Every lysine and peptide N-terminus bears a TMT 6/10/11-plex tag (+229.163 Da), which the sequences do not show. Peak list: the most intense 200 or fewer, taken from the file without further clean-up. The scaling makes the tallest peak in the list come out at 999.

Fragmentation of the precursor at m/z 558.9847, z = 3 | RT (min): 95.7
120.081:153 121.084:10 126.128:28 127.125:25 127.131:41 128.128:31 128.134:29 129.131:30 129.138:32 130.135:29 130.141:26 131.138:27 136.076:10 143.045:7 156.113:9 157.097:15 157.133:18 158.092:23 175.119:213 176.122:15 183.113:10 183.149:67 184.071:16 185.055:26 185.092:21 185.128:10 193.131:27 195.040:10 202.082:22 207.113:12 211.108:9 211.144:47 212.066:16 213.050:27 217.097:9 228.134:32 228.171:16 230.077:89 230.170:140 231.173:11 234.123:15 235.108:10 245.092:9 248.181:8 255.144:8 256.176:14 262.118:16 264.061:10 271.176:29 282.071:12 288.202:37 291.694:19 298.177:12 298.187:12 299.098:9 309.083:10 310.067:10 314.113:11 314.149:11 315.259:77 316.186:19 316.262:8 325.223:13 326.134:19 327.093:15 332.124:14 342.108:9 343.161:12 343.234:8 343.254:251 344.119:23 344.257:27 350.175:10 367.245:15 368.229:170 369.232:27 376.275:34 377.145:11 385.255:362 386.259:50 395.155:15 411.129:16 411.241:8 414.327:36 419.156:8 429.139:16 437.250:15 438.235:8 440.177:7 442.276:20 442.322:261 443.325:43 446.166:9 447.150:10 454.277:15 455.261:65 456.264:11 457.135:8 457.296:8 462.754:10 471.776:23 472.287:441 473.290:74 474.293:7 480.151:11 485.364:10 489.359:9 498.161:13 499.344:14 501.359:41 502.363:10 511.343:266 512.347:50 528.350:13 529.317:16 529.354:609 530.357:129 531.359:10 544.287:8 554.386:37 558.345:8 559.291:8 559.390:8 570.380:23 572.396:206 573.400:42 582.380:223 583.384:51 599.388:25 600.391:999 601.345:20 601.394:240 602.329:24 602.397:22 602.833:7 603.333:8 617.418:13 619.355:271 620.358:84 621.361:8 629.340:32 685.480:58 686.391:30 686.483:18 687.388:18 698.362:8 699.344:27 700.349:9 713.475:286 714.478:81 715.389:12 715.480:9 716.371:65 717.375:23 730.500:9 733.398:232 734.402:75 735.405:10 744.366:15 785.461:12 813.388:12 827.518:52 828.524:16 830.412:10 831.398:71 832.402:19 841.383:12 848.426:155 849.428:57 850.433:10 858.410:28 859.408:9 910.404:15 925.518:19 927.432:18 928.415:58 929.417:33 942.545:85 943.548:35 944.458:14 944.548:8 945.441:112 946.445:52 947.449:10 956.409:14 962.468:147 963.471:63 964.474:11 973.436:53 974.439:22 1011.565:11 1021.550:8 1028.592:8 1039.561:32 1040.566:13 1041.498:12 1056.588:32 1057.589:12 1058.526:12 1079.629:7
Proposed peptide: LVSALNDNFSPIR [99%]
Modified residues: only the fixed ones | Theoretical neutral mass: 1673.9304 Da | Precursor error: +1.1 ppm | Intensity explained: 87% | Observed mass: 1673.932 Da
Interpreted peaks: 175.119 is y1 +R, 288.202 is y2 +I, 385.255 is y3 +P, 193.131 is y3 2+, 472.287 is y4 +S, 619.355 is y5 +F, 733.398 is y6 +N, 848.426 is y7 +D, 962.468 is y8 +N, 343.254 is b1 +L, 442.322 is b2 +V, 529.354 is b3 +S, 600.391 is b4 +A, 713.475 is b5 +L, 827.518 is b6 +N, 942.545 is b7 +D, 1056.588 is b8 +N, 158.092 is y1-NH3, 271.176 is y2-NH3, 367.245 is y3-H2O, 368.229 is y3-NH3, 454.277 is y4-H2O, 455.261 is y4-NH3, 228.134 is y4-NH3 2+, 601.345 is y5-H2O, 602.329 is y5-NH3, 715.389 is y6-H2O, 716.371 is y6-NH3, 830.412 is y7-H2O, 831.398 is y7-NH3, 944.458 is y8-H2O, 945.441 is y8-NH3, 1058.526 is y9-NH3, 511.343 is b3-H2O, 582.380 is b4-H2O, 925.518 is b7-NH3, 1039.561 is b8-NH3, 315.259 is a1, 414.327 is a2, 501.359 is a3, 572.396 is a4, 685.480 is a5, 1028.592 is a8, 157.097 is internal SP-CO, 157.133 is internal AL-CO, 183.149 is internal PI-CO, 185.092 is internal SP, 185.128 is internal AL, 202.082 is internal ND-CO, 207.113 is internal FS-CO, 211.144 is internal PI, 217.097 is internal FS-H2O, 230.077 is internal ND, 234.123 is internal NF-CO, 235.108 is internal FS, 262.118 is internal NF, 298.177 is internal SPI, 343.161 is internal LND, 344.119 is internal NDN, 377.145 is internal DNF, 120.081 is immonium F, 230.170 is tag ion, 126.128 is reporter ion, 127.125 is reporter ion, 127.131 is reporter ion, 128.128 is reporter ion, 128.134 is reporter ion, 129.131 is reporter ion, 129.138 is reporter ion, 130.135 is reporter ion, 130.141 is reporter ion, 131.138 is reporter ion, 121.084 is immonium F isotope, 176.122 is y1 isotope, 231.173 is tag ion isotope, 316.262 is a1 isotope, 344.257 is b1 isotope, 369.232 is y3-NH3 isotope, 386.259 is y3 isotope, 443.325 is b2 isotope, 456.264 is y4-NH3 isotope, 473.290 is y4 isotope, 474.293 is y4 2nd isotope, 502.363 is a3 isotope, 512.347 is b3-H2O isotope, 530.357 is b3 isotope, 531.359 is b3 2nd isotope, 573.400 is a4 isotope, 583.384 is b4-H2O isotope, 601.394 is b4 isotope, 602.397 is b4 2nd isotope, 603.333 is y5-NH3 isotope, 620.358 is y5 isotope, 621.361 is y5 2nd isotope, 686.483 is a5 isotope, 714.478 is b5 isotope, 715.480 is b5 2nd isotope, 717.375 is y6-NH3 isotope, 734.402 is y6 isotope, 735.405 is y6 2nd isotope, 828.524 is b6 isotope, 832.402 is y7-NH3 isotope, 849.428 is y7 isotope, 850.433 is y7 2nd isotope, 943.548 is b7 isotope, 944.548 is b7 2nd isotope, 946.445 is y8-NH3 isotope, 947.449 is y8-NH3 2nd isotope, 963.471 is y8 isotope, 964.474 is y8 2nd isotope, 1040.566 is b8-NH3 isotope, 1057.589 is b8 isotope

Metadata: The sample was prepared from Drosophila melanogaster. Conditions of this sample: run type: fraction series; strain: w1118; material: thorax (skeletal muscle), male; mixed conditions: age 1 week and 8 weeks; fraction: 7. Enzyme: trypsin. For these measurements the instrument was Orbitrap Fusion and fragmentation was done by HCD.